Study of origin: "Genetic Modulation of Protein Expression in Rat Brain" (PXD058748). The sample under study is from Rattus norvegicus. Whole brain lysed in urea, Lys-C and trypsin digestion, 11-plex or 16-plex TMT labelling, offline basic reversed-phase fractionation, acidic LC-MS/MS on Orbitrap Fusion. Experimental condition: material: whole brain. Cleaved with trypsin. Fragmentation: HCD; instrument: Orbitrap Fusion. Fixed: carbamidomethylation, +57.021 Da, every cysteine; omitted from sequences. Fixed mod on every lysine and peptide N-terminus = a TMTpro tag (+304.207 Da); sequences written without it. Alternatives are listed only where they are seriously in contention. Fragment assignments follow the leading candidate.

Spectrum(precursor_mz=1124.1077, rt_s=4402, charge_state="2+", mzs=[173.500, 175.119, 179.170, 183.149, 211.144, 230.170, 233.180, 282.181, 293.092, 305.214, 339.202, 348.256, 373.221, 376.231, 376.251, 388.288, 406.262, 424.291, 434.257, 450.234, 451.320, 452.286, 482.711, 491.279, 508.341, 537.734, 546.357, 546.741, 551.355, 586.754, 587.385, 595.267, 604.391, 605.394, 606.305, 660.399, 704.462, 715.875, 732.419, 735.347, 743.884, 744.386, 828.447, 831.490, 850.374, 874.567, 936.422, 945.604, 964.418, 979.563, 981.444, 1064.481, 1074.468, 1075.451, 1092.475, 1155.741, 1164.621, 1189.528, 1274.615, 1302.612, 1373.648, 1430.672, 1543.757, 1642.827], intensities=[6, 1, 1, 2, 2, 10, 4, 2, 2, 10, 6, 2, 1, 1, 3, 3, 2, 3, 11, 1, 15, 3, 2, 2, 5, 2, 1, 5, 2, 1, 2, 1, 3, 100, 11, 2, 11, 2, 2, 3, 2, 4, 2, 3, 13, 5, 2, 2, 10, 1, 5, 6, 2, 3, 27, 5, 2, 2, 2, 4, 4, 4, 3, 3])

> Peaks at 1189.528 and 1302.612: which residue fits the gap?
The gap equals 113.084 and corresponds to leucine or isoleucine (L/I), which has a residue mass of 113.084.

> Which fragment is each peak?
451.32 -> y1 +K, 508.34 -> y2 +G, 605.39 -> y3 +P, 704.46 -> y4 +V, 874.57 -> y6 +GL, 945.60 -> y7 +A, 1155.74 -> y9 +PL, 434.26 -> b1 +E, 491.28 -> b2 +G, 606.31 -> b3 +D, 735.35 -> b4 +E, 850.37 -> b5 +D, 964.42 -> b6 +N, 1092.48 -> b7 +Q, 1189.53 -> b8 +P, 1302.61 -> b9 +L, 1373.65 -> b10 +A, 1430.67 -> b11 +G, 1543.76 -> b12 +L, 1642.83 -> b13 +V, 587.39 -> y3-H2O, 1074.47 -> b7-H2O, 1075.45 -> b7-NH3, 406.26 -> a1, 936.42 -> a6, 1064.48 -> a7, 1274.62 -> a9, 183.15 -> int PL-CO, 211.14 -> int PL, 282.18 -> int PLA, 339.20 -> int QPL, 452.29 -> int PLAGL, 551.36 -> int PLAGLV, 305.21 -> whole tag

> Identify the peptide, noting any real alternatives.
EGDEDNQPLAGLVPGK
How sure: 0.99